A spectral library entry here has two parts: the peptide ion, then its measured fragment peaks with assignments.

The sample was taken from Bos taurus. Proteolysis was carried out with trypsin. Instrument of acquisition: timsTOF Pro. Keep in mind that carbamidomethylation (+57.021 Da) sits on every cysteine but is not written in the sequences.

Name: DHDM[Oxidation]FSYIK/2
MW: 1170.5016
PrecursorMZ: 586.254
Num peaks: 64
253.0916 8 b2
260.1984 12 y2
281.0895 5
329.0393 7
331.1524 5
332.0961 6
368.1176 10 b3
371.6207 7
408.1348 5
412.6447 11
421.1492 5
431.9852 5
433.6023 5
434.1436 6
442.2022 5
448.6540 10
449.7136 5
468.4679 5
471.4604 5
480.5156 6
491.0166 5
491.9627 9
497.2302 5
497.2498 7
510.2872 5 y4
512.2182 8
513.1877 5
515.1495 13 b4
518.2661 5
528.7363 10 y8^2
529.7478 6
530.0768 5
531.0571 5
533.7457 5
537.2343 7
544.2178 7
545.2506 14
554.2556 17 prec-64^2
568.2267 8
568.2433 6
577.2424 17 prec-18^2
598.2333 6
617.2572 5
662.2248 15 b5
694.2377 6
731.2351 23 b6-18
740.3897 10 y6-64
749.2510 31 b6
770.2354 5
797.2849 16
805.3942 7
808.3964 6
820.3165 11
848.3210 12 b7-64
855.4197 26 y7-64
866.3099 7
884.3043 70
894.3016 17 b7-18
912.3131 14 b7
914.3087 47
919.4174 33 y7
958.3365 14
1026.4015 5
1171.5016 100 prec
Confidence: confident

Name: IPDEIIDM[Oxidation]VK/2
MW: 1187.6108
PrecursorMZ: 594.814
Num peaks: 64
249.1597 3
329.1749 2
342.1299 10 internal PDE
365.7941 2
393.2119 8 y3
427.2130 4 a4
443.2520 3
444.2389 5 y4-64
445.2484 3
455.2111 16 b4
497.2687 3
499.7464 3
506.2422 2
506.2667 6 y9-64^2
506.7724 6 y9-64^2 isotope
508.2348 12
509.2527 3
513.7357 2
517.7200 3
529.2863 9
529.7733 4
538.2672 71 y9^2
540.3079 3
542.3270 4
543.3215 8
557.3269 16 y5-64
568.2959 7 b5
570.2982 6
621.3243 35 y5
656.4092 3
670.4117 4 y6-64
683.3184 5 internal PDEIID
690.3580 2
716.3953 3 y6-18
734.4078 12 y6
736.4102 6
766.3471 3
781.4376 2
783.4730 4
800.4595 3
803.3552 3
828.4395 3
845.4330 2 y7-18
847.4163 2
858.4887 3
863.4474 23 y7
873.4454 3
879.4614 2
895.4907 3
913.4835 3
914.4768 25 y8-64
924.4462 2
929.4394 4
944.4648 5
946.5274 7
978.4711 26 y8
988.4611 2
1011.5276 9 y9-64
1027.5798 3
1057.5125 8 y9-18
1057.5724 2
1075.5226 9
1075.5275 100 y9
1077.5388 5
Confidence: confident